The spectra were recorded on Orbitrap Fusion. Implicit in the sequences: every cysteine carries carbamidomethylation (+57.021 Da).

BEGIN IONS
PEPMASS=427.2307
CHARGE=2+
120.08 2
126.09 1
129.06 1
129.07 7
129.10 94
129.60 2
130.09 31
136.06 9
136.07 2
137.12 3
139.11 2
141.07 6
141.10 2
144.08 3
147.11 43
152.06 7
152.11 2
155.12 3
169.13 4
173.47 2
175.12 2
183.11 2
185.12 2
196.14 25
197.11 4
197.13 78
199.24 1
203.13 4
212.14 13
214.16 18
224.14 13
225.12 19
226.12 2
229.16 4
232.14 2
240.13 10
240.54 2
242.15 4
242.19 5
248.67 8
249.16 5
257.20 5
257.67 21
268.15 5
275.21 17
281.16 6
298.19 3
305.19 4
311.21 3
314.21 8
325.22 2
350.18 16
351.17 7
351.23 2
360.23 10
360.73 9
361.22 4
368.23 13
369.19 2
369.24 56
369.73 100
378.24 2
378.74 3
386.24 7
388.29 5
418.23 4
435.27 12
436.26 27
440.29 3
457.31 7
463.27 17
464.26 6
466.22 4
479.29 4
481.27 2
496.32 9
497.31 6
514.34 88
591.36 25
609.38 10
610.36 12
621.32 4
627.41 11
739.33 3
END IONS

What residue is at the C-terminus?
K, lysine.

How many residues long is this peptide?
7 residues long.

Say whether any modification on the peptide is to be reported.
Yes. On the peptide: phosphorylation on S4.

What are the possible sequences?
{"QLGS[Phospho]LKK": "99%"}

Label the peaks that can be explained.
129.10 = y(1)-H2O, 130.09 = y(1)-NH3, 147.11 = y(1), 214.16 = a(2), 224.14 = b(2)-H2O, 225.12 = b(2)-NH3, 226.12 = b(2)-NH3 13C, 229.16 = y(4)-H3PO4(2+), 242.15 = b(2), 257.20 = y(2)-H2O, 257.67 = y(5)-H3PO4(2+), 275.21 = y(2), 281.16 = b(3)-H2O, 305.19 = b(6)-H3PO4(2+), 314.21 = y(6)-H3PO4(2+), 378.24 = precursor-H3PO4(2+), 388.29 = y(3), 418.23 = precursor-H2O(2+), 457.31 = y(4)-H3PO4, 481.27 = b(5)-H3PO4, 514.34 = y(5)-H3PO4, 609.38 = b(6)-H3PO4, 627.41 = y(6)-H3PO4

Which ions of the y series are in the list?
y1, y2 and y3.

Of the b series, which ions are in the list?
b2.